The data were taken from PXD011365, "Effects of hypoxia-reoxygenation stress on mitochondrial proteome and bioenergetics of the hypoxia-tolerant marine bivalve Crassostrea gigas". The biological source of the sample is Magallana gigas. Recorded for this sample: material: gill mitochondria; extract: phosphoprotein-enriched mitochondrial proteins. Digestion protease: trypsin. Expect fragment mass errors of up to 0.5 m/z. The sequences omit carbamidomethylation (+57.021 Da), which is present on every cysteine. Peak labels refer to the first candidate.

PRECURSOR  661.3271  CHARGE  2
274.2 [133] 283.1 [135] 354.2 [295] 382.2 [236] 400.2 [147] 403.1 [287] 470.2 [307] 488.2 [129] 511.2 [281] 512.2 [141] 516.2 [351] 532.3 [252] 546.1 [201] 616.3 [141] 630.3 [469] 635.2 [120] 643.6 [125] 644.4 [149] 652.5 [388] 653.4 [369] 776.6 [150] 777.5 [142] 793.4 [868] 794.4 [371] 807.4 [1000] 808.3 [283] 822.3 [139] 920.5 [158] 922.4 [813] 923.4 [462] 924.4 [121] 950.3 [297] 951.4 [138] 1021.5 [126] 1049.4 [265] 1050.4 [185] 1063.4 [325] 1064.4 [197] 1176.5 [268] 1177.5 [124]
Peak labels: [(470.2, "y4"), (630.3, "y5 +C"), (793.4, "y6 +Y"), (922.4, "y7 +E"), (1021.5, "y8 +V"), (400.2, "b4"), (283.1, "b3-H2O"), (382.2, "b4-H2O"), (511.2, "b5-H2O or y8 2+"), (652.5, "precursor-H2O 2+"), (794.4, "y6 M+1"), (923.4, "y7 M+1")]
Candidates:
#1 EGNVEYCPIIK, 99%
Mods: only the fixed ones; Monoisotopic mass: 1320.6384 Da; Error: +1.0 ppm; Explained intensity: 42%; From protein: Uncharacterized protein (A0A8W8JWF2); Species: Magallana gigas; Observed mass: 1320.640 Da; Residues whose order the peaks leave open: E1-N3, P8-K11